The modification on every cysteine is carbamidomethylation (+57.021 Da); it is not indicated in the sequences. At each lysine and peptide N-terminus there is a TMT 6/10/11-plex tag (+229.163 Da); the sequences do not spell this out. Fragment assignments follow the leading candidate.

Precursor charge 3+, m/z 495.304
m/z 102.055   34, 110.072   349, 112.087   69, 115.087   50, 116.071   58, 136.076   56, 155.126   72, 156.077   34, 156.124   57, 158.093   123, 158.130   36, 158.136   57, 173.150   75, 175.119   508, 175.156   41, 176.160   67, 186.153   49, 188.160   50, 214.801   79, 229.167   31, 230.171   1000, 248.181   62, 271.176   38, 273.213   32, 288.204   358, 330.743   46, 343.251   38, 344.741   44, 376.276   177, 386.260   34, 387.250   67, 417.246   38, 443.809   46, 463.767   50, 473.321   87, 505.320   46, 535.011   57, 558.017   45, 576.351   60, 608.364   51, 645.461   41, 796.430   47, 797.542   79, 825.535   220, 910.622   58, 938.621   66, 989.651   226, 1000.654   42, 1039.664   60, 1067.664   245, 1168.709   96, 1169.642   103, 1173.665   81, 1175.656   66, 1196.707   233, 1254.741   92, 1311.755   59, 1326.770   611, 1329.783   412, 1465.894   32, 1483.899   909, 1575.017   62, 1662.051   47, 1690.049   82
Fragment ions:
y1 +R	175.119
y2 +L	288.204
y3 +E	417.246
y6 +HLE	796.430
b2^2 +TK	344.741
b3 +H	825.535
b4 +L	938.621
b5 +E	1067.664
b6 +E	1196.707
y1-17	158.093
y2-17	271.176
a3	797.542
a4	910.622
a5	1039.664
a6	1168.709
p	1483.899
E immonium	102.055
H immonium	110.072
R-17 immonium	112.087
whole tag	230.171
Peptide candidates:
1. TKHLEELR - 99%
Modifications: only the fixed ones
Monoisotopic mass: 1482.8924 Da
Bonds covered: 6 of 7
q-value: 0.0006
From protein: Coiled-coil domain-containing protein 93 (CCDC93, Q567U6)
Location: 330-337
Neutral mass: 1482.890 Da
Order not fixed by the main ion series: T1-K2

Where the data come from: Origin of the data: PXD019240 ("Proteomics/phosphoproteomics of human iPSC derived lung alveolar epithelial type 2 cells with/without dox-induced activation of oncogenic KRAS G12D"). The sample originates from Homo sapiens. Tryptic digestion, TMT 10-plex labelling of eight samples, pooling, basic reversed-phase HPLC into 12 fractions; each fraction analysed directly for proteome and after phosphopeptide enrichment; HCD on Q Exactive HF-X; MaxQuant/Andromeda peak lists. Experimental condition: strain: iPSC line with NKX2-1 GFP and SFTPC tdTomato reporters; material: iPSC-derived alveolar epithelial type 2 cells; genotype: doxycycline-inducible KRAS G12D in AAVS1; extract: whole proteome; tmt mix: doxycycline vs vehicle. Proteins were cut into peptides with trypsin. For these measurements the instrument was Q Exactive HF-X. Peaks come from MaxQuant's processed lists, in which most multiply charged fragments are given as 1+.